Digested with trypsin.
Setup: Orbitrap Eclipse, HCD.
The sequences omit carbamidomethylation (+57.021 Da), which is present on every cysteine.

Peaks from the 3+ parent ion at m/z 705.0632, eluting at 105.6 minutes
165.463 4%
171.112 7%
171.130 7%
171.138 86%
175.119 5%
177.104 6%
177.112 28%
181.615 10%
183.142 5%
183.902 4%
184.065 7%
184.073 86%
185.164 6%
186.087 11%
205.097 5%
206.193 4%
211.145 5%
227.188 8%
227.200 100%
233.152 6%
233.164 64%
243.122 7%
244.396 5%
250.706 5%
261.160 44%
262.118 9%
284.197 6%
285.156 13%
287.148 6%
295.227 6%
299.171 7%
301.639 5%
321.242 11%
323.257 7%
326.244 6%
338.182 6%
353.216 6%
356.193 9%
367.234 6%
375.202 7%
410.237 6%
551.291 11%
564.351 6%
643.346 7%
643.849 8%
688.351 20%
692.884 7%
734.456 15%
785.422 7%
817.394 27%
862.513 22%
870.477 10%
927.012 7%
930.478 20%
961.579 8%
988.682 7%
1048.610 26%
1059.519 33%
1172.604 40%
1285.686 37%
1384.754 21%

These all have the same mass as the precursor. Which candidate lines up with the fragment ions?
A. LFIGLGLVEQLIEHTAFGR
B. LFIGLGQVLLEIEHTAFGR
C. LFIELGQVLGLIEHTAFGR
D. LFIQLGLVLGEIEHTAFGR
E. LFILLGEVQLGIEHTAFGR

The peptide is LFIGLGQVLLEIEHTAFGR (B). The matched b and y ions number 9 for A, 15 for B, 8 for C, 9 for D and 8 for E.

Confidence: 0.99
Peak annotations: 175.12 -> y1, 233.16 -> a2, 261.16 -> b2, 284.20 -> IGL internal, 285.16 -> GQV internal, 299.17 -> LGQ internal, 326.24 -> VLL internal, 356.19 -> GLGQ internal, 551.29 -> y5, 643.35 -> y11++, 643.85 -> y11++ isotope, 688.35 -> y6, 692.88 -> y12++, 785.42 -> y14++, 817.39 -> y7, 870.48 -> y16++, 927.01 -> y17++, 930.48 -> y8, 1059.52 -> y9, 1172.60 -> y10, 1285.69 -> y11, 1384.75 -> y12